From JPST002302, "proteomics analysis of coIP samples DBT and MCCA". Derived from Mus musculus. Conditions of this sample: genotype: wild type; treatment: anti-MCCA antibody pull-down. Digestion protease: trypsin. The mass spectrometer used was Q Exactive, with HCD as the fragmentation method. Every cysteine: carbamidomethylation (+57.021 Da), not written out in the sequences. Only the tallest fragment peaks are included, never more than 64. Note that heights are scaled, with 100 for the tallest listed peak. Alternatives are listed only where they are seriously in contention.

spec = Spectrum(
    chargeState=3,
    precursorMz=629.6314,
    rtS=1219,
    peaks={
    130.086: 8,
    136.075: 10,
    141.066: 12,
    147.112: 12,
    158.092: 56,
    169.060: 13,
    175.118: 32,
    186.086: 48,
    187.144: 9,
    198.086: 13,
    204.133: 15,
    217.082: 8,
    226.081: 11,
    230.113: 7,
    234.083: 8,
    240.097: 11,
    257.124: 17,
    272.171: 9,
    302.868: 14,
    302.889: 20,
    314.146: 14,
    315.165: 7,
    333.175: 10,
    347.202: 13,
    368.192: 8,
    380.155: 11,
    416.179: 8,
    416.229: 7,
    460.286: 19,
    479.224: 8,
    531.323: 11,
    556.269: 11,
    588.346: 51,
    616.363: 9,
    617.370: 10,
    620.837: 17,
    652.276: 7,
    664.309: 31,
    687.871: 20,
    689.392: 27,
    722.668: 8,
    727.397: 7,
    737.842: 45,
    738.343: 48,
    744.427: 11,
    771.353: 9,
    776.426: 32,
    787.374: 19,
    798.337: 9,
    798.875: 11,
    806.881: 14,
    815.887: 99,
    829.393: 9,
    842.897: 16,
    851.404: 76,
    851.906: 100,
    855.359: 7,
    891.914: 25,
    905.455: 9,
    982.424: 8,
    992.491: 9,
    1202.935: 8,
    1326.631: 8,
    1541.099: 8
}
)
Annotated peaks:
| m/z | ion |
|---|---|
| 175.118 | y1 |
| 347.202 | y3 |
| 460.286 | y4 |
| 531.323 | y5 |
| 588.346 | y6 |
| 689.392 | y7 |
| 776.426 | y8 |
| 905.455 | y9 |
| 992.491 | y10 |
| 664.309 | y13 2+ |
| 737.842 | y14 2+ |
| 787.374 | y15 2+ |
| 815.887 | y16 2+ |
| 851.404 | y17 2+ |
| 186.086 | b2 |
| 257.124 | b3 |
| 314.146 | b4 |
| 798.337 | b8 |
| 982.424 | b10 |
| 806.881 | y16-H2O 2+ |
| 842.897 | y17-NH3 2+ |
| 169.060 | b2-NH3 |
| 240.097 | b3-NH3 |
| 158.092 | a2 |
| 217.082 | internal SE |
| 230.113 | internal TGA |
| 738.343 | y14 2+ iso1 |
| 851.906 | y17 2+ iso1 |
Best candidate: NAAGVFSEPSESTGAITAR and a sodium ion in place of a proton (+21.982 Da), position not fixed by the fragments (prob. 0.90)